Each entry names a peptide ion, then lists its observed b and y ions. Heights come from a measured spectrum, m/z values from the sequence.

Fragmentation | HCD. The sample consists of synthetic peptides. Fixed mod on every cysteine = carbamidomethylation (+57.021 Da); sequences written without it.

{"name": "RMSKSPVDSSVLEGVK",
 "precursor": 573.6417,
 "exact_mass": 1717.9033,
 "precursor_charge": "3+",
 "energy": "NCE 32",
 "ms2": [[147.113, 51, "y1"], [246.181, 8, "y2"], [288.149, 4, "b2"], [295.658, 13, "b5 2+"], [303.203, 41, "y3"], [344.184, 37, "b6 2+"], [375.181, 8, "b3"], [393.718, 55, "b7 2+"], [432.245, 20, "y4"], [451.232, 51, "b8 2+"], [494.748, 8, "b9 2+"], [503.276, 52, "b4"], [538.264, 13, "b10 2+"], [545.329, 30, "y5"], [565.309, 36, "y11 2+"], [587.798, 19, "b11 2+"], [590.308, 56, "b5"], [608.825, 4, "y12 2+"], [644.398, 17, "y6"], [708.861, 3, "b13 2+"], [716.388, 1, "y14 2+"], [731.430, 28, "y7"], [737.372, 15, "b14 2+"], [781.908, 2, "y15 2+"], [786.429, 6, "b7"], [786.906, 1, "b15 2+"], [818.462, 55, "y8"], [901.456, 7, "b8"], [933.489, 100, "y9"], [1032.557, 18, "y10"], [1075.520, 1, "b10"], [1129.610, 7, "y11"], [1174.589, 2, "b11"], [1216.642, 2, "y12"]]}

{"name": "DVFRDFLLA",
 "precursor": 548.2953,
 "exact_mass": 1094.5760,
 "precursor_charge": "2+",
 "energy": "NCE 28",
 "ms2": [[203.139, 18, "y2"], [215.103, 2, "b2"], [390.687, 3, "b6 2+"], [447.229, 3, "b7 2+"], [518.272, 1, "b4"], [633.299, 2, "b5"], [734.420, 1, "y6"], [780.367, 30, "b6"], [881.488, 9, "y7"], [893.452, 100, "b7"], [1006.536, 8, "b8"]]}

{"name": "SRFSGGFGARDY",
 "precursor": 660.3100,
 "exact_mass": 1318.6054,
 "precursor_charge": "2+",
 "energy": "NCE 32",
 "ms2": [[182.081, 16, "y1"], [244.140, 23, "b2"], [297.108, 16, "y2"], [391.209, 6, "b3"], [398.690, 3, "b8 2+"], [453.209, 3, "y3"], [478.241, 6, "b4"], [512.260, 35, "b10 2+"], [524.246, 3, "y4"], [535.262, 3, "b5"], [569.773, 100, "b11 2+"], [581.268, 16, "y5"], [592.284, 13, "b6"], [616.794, 3, "y11 2+"], [728.336, 6, "y6"], [739.352, 19, "b7"], [785.358, 13, "y7"], [796.374, 23, "b8"], [842.379, 35, "y8"], [867.411, 26, "b9"], [929.411, 48, "y9"], [1076.480, 74, "y10"]]}

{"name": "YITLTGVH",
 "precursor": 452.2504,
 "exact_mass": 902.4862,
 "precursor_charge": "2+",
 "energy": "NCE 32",
 "ms2": [[156.077, 100, "y1"], [255.145, 13, "y2"], [277.155, 17, "b2"], [312.167, 20, "y3"], [378.202, 4, "b3"], [413.214, 41, "y4"], [526.298, 15, "y5"], [627.346, 76, "y6"], [740.430, 8, "y7"]]}

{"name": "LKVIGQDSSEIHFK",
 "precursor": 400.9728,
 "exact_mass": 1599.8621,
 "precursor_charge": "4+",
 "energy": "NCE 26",
 "ms2": [[147.113, 28, "y1"], [216.124, 11, "y3 2+"], [242.186, 76, "b2"], [272.666, 22, "y4 2+"], [294.181, 78, "y2"], [337.187, 11, "y5 2+"], [341.255, 58, "b3"], [380.703, 62, "y6 2+"], [424.219, 100, "y7 2+"], [431.240, 79, "y3"], [454.339, 34, "b4"], [481.733, 72, "y8 2+"], [496.600, 28, "y13 3+"], [511.360, 21, "b5"], [544.324, 80, "y4"], [574.273, 29, "y10 2+"], [630.815, 10, "y11 2+"], [673.367, 67, "y5"], [760.399, 96, "y6"], [847.431, 27, "y7"], [962.458, 24, "y8"]]}

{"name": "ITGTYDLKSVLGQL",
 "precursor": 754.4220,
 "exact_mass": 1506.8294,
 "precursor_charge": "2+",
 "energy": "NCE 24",
 "ms2": [[132.102, 7, "y1"], [215.139, 100, "b2"], [260.160, 40, "y2"], [272.160, 6, "b3"], [317.182, 74, "y3"], [373.208, 34, "b4"], [430.266, 39, "y4"], [490.258, 3, "b9 2+"], [529.334, 4, "y5"], [536.271, 12, "b5"], [539.793, 4, "b10 2+"], [568.322, 3, "y10 2+"], [596.335, 8, "b11 2+"], [616.366, 13, "y6"], [618.845, 3, "y11 2+"], [624.845, 5, "b12 2+"], [647.356, 8, "y12 2+"], [651.298, 19, "b6"], [688.875, 59, "b13 2+"], [697.880, 22, "y13 2+"], [744.461, 26, "y7"], [764.383, 14, "b7"], [857.545, 15, "y8"], [892.477, 7, "b8"], [972.572, 26, "y9"], [979.509, 4, "b9"], [1078.578, 26, "b10"], [1135.636, 30, "y10"], [1191.662, 43, "b11"], [1236.683, 7, "y11"], [1248.683, 15, "b12"], [1293.705, 39, "y12"], [1376.742, 4, "b13"], [1394.753, 8, "y13"]]}

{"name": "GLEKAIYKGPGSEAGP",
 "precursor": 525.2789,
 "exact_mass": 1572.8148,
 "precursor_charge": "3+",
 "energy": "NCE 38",
 "ms2": [[116.071, 100, "y1"], [171.113, 13, "b2"], [173.092, 70, "y2"], [244.129, 2, "y3"], [300.155, 3, "b3"], [428.250, 4, "b4"], [499.287, 17, "b5"], [601.332, 1, "b12 2+"], [612.372, 11, "b6"], [665.854, 3, "b13 2+"], [775.435, 5, "b7"], [960.551, 2, "b9"]]}

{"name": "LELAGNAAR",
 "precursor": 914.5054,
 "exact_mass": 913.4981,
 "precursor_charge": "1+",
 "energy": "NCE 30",
 "ms2": [[175.119, 68, "y1"], [243.134, 23, "b2"], [246.156, 10, "y2"], [317.193, 11, "y3"], [356.218, 17, "b3"], [488.258, 9, "y5"], [559.295, 8, "y6"], [598.320, 9, "b6"], [669.357, 20, "b7"], [672.379, 100, "y7"], [740.394, 6, "b8"]]}

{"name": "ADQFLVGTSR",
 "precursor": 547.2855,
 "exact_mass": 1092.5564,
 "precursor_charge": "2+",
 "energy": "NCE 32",
 "ms2": [[175.119, 6, "y1"], [187.071, 19, "b2"], [262.151, 5, "y2"], [315.130, 40, "b3"], [363.199, 8, "y3"], [420.220, 98, "y4"], [462.198, 17, "b4"], [519.289, 100, "y5"], [575.282, 7, "b5"], [632.373, 82, "y6"], [674.351, 1, "b6"], [779.441, 60, "y7"], [907.500, 7, "y8"], [1022.527, 1, "y9"]]}

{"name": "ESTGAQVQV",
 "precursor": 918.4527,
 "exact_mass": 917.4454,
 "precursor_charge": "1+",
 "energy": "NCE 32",
 "ms2": [[217.082, 8, "b2"], [246.145, 58, "y2"], [318.130, 5, "b3"], [345.213, 24, "y3"], [375.151, 15, "b4"], [446.188, 58, "b5"], [473.272, 19, "y4"], [574.247, 100, "b6"], [673.315, 63, "b7"], [702.378, 3, "y7"], [801.374, 10, "b8"]]}

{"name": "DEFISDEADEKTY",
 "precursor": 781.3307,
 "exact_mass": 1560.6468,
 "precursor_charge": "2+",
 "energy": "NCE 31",
 "ms2": [[182.081, 9, "y1"], [245.077, 100, "b2"], [283.129, 10, "y2"], [392.145, 59, "b3"], [411.224, 14, "y3"], [505.229, 5, "b4"], [540.266, 8, "y4"], [592.261, 2, "b5"], [655.293, 5, "y5"], [726.330, 4, "y6"], [855.373, 4, "y7"], [970.400, 5, "y8"], [1057.432, 25, "y9"], [1170.516, 7, "y10"], [1317.584, 3, "y11"]]}